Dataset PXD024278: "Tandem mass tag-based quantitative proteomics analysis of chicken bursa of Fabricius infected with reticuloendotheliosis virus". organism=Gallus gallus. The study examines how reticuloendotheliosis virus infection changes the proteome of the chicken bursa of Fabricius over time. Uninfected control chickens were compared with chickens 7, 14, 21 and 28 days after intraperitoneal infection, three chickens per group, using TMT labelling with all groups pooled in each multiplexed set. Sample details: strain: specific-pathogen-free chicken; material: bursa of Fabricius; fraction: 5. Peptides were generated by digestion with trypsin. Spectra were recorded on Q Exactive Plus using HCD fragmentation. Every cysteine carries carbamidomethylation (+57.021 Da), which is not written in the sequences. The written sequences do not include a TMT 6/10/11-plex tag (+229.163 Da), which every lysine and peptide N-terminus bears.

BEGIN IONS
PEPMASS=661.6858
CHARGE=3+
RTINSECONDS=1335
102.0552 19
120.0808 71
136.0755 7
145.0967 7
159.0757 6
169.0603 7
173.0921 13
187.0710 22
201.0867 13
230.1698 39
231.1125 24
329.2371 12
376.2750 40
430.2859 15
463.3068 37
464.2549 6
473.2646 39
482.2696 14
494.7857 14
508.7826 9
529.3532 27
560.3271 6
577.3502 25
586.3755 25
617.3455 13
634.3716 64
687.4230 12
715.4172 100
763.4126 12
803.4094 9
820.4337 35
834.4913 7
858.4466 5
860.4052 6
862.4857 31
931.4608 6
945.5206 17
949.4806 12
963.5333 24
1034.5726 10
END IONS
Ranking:
1. VTVGEFTAEGEGNSK | almost certain
PTMs: only the fixed ones; Mass error: -0.3 ppm; Bond coverage: 14 of 14; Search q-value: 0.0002; Precursor neutral mass: 1982.036 Da
Annotated peaks:
mz,ion
715.4172,b5
120.0808,Imm-F
634.3716,y4
376.2750,y1
230.1698,tag ion
463.3068,y2
820.4337,y6
862.4857,b6
529.3532,b3
577.3502,y3
586.3755,b4
963.5333,b7
187.0710,GE internal
102.0552,Imm-E
945.5206,b7-H2O
430.2859,b2
173.0921,TA internal
617.3455,y4-NH3
201.0867,AE internal
949.4806,y7
329.2371,b1
687.4230,a5
763.4126,y5
1034.5726,b8
803.4094,y6-NH3
834.4913,a6
169.0603,GE-H2O internal
145.0967,TA-CO internal
159.0757,GE-CO internal
560.3271,y3-NH3
931.4608,y7-H2O